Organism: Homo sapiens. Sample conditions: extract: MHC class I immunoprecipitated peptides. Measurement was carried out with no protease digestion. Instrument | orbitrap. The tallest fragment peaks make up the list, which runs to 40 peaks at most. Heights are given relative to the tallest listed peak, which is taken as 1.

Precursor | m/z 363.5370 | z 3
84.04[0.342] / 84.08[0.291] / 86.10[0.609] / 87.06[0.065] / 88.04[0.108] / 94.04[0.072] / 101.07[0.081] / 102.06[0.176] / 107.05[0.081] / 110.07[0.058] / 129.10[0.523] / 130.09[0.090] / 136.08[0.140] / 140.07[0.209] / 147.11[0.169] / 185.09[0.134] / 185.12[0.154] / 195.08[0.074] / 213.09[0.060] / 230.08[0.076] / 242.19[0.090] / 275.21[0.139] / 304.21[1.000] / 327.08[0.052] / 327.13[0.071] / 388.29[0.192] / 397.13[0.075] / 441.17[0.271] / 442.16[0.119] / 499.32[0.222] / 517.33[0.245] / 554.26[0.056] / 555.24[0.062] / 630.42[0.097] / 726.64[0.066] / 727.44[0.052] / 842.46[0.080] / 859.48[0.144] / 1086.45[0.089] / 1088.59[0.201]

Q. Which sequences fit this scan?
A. QTDNLELKK
P(correct): 99%

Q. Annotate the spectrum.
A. 147.11: y1, 275.21: y2, 388.29: y3, 517.33: y4, 630.42: y5, 859.48: y7, 129.10: y1-H2O, 130.09: y1-NH3, 499.32: y4-H2O, 727.44: y6-NH3, 842.46: y7-NH3, 213.09: b2-NH3, 327.13: b3-H2O, 441.17: b4-H2O, 442.16: b4-NH3, 554.26: b5-H2O, 555.24: b5-NH3, 101.07: a1, 1088.59: prec, 230.08: int DN, 242.19: int LK, 84.04: imm(E-H2O), 84.08: imm(K-NH3), 86.10: imm(L/I), 87.06: imm(N), 88.04: imm(D), 102.06: imm(E)